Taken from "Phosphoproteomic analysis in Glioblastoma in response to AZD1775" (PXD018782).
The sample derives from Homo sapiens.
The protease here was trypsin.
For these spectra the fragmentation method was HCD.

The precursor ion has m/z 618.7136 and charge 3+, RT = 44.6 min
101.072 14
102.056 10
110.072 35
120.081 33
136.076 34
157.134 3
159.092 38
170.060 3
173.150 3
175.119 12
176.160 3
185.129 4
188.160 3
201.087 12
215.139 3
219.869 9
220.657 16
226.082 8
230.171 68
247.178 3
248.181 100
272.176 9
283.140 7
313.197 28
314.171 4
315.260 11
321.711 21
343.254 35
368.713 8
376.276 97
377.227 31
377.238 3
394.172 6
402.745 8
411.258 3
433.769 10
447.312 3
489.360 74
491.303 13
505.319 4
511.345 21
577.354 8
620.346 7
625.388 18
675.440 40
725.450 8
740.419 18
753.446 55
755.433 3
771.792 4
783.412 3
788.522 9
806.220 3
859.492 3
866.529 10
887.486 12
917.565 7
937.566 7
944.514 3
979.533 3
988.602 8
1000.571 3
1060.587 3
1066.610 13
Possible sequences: {"(+229.16)-IPANQLAELWLK(+229.16)": "99%"}
Modified residues: a TMT 6/10/11-plex tag on the N-terminus and a TMT 6/10/11-plex tag on K12 | Theoretical neutral mass: 1853.1181 Da | Source protein: Myoferlin (MYOF, Q9NZM1) | Species: Homo sapiens
Ion assignments: 101.072 = imm Q, 102.056 = imm E, 157.134 = LA-CO internal, 159.092 = imm W, 185.129 = LA internal, 201.087 = AE internal, 230.171 = whole tag, 283.140 = PAN internal, 314.171 = LAE internal, 315.260 = a1, 343.254 = b1, 376.276 = y1, 489.360 = y2, 511.345 = b3, 625.388 = b4, 675.440 = y3, 725.450 = a5, 753.446 = b5, 788.522 = y4, 866.529 = b6, 917.565 = y5, 937.566 = b7, 988.602 = y6, 1066.610 = b8